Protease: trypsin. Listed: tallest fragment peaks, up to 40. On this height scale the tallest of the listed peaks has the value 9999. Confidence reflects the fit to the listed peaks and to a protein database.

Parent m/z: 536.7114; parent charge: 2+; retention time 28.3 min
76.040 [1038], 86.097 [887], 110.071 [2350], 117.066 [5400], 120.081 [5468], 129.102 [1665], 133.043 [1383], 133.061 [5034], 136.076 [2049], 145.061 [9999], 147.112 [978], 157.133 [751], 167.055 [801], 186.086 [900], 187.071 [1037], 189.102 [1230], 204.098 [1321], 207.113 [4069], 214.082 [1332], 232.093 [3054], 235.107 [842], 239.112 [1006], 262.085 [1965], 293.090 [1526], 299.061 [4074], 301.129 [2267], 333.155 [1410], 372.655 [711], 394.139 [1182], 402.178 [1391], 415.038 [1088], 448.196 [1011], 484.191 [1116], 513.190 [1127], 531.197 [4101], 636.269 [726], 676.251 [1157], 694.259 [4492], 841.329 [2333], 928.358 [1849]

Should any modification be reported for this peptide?
Yes - carbamidomethylation on C8.

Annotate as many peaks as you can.
76.040 y1 +G | 133.061 y2 +G | 293.090 y3 +C(cam) | 394.139 y4 +T | 531.197 y5 +H | 694.259 y6 +Y | 841.329 y7 +F | 928.358 y8 +S | 145.061 b2 +SG | 232.093 b3 +S | 513.190 y5-H2O | 676.251 y6-H2O | 484.191 y9-H2O^2 | 214.082 b3-H2O | 117.066 a2 | 204.098 a3 | 207.113 internal-SF-CO | 235.107 internal-SF | 239.112 internal-HT | 262.085 internal-TC(cam) | 301.129 internal-YH | 402.178 internal-YHT | 448.196 internal-FYH | 110.071 imm. H | 120.081 imm. F | 133.043 imm. C(cam) | 136.076 imm. Y

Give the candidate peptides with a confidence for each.
SGSFYHTC(cam)GG
Match probability: 0.99
Runners-up: none found

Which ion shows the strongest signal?
mz=145.061; ion=b2; description=the first 2 residues (SG), charge 1+